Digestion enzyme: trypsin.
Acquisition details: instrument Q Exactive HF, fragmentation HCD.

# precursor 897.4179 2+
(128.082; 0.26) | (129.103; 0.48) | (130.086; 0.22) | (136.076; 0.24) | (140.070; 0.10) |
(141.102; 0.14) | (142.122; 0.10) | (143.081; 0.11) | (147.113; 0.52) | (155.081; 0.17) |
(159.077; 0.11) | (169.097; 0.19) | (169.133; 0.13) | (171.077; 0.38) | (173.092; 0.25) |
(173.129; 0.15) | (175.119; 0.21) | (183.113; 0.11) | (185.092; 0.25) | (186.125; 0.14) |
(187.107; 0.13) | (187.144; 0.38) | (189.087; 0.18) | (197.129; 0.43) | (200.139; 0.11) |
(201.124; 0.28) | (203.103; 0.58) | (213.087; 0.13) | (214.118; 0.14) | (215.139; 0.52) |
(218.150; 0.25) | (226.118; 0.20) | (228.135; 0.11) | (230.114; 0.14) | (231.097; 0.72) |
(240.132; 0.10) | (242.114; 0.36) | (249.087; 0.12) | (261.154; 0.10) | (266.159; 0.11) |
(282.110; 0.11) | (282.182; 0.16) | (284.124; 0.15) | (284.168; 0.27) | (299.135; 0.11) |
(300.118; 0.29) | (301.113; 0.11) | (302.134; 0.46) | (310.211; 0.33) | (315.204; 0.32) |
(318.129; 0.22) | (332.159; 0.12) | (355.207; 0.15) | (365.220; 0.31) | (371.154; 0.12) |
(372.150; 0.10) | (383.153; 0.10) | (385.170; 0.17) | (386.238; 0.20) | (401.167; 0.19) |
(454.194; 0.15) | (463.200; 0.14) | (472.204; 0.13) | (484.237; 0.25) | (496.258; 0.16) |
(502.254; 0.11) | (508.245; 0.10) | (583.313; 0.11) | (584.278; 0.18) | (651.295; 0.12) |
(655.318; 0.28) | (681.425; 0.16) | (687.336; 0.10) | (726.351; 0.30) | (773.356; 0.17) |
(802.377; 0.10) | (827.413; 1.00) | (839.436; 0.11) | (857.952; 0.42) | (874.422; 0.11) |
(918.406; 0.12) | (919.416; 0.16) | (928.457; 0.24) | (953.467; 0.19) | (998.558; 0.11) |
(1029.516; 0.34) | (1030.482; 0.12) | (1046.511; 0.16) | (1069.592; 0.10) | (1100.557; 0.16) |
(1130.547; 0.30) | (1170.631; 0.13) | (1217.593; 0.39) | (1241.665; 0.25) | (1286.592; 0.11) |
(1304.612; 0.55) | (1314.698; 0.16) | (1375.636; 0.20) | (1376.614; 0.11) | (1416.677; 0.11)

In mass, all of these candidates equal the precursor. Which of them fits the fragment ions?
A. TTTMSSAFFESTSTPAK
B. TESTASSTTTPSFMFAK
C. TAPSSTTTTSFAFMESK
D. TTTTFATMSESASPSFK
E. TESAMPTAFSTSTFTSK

B; TESTASSTTTPSFMFAK. b and y ion matches: 5 for A, 13 for B, 2 for C, 2 for D and 4 for E.

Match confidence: 99%
Peaks accounted for:
147.113 y1 +K
218.150 y2 +A
365.220 y3 +F
496.258 y4 +M
827.413 y7 +PSF
928.457 y8 +T
1029.516 y9 +T
1130.547 y10 +T
1217.593 y11 +S
1304.612 y12 +S
1375.636 y13 +A
231.097 b2 +TE
318.129 b3 +S
129.103 y1-H2O
130.086 y1-NH3
200.139 y2-H2O
201.124 y2-NH3
1286.592 y12-H2O
773.356 y15-H2O(2+)
213.087 b2-H2O
300.118 b3-H2O
401.167 b4-H2O
472.204 b5-H2O
203.103 a2
332.159 int(PSF)
463.200 int(PSFM)